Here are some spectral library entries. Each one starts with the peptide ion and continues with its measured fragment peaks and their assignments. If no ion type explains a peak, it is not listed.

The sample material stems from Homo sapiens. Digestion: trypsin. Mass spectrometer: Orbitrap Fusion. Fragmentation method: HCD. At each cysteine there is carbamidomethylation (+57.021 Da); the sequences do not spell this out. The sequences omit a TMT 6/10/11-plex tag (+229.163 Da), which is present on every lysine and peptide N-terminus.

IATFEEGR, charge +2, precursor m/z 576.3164
102.054:12 Imm-E
112.087:12 Imm-R-NH3
120.081:19 Imm-F
158.092:26 y1-NH3
175.119:45 y1
215.114:16 y2-NH3
230.170:78 tag ion
232.140:100 y2
315.259:26 a1
343.254:37 b1
361.182:36 y3
414.291:24 b2
515.339:37 b3
567.311:88 parent-H2O(2+)
662.409:29 b4
738.342:22 y6
763.456:14 a5
791.450:74 b5
809.378:80 y7
920.493:58 b6
977.512:22 b7
P(correct): 0.99

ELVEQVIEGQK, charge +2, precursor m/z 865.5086
230.170:100 tag ion
359.212:45 b1
376.276:73 y1
472.296:27 b2
504.336:16 y2
561.356:50 y3
571.365:26 b3
580.328:60 y8(2+)
690.399:23 y4
700.408:25 b4
803.482:16 y5
828.467:41 b5
856.502:26 parent-H2O(2+)
927.533:30 b6
1030.607:15 y7
1040.618:25 b7
1159.651:27 y8
P(correct): 0.99

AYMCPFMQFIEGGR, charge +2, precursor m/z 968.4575
175.119:28 y1
230.170:100 tag ion
273.212:39 a1
289.161:63 y3
301.207:98 b1
436.276:23 a2
464.270:80 b2
567.315:14 a3
595.309:65 b3
727.348:29 a4
755.341:66 b4
999.464:26 b6
1000.468:31 b6 13C
1130.504:15 b7
1181.574:64 y10
1258.550:14 b8
1341.607:25 y11
1472.647:21 y12
P(correct): 0.99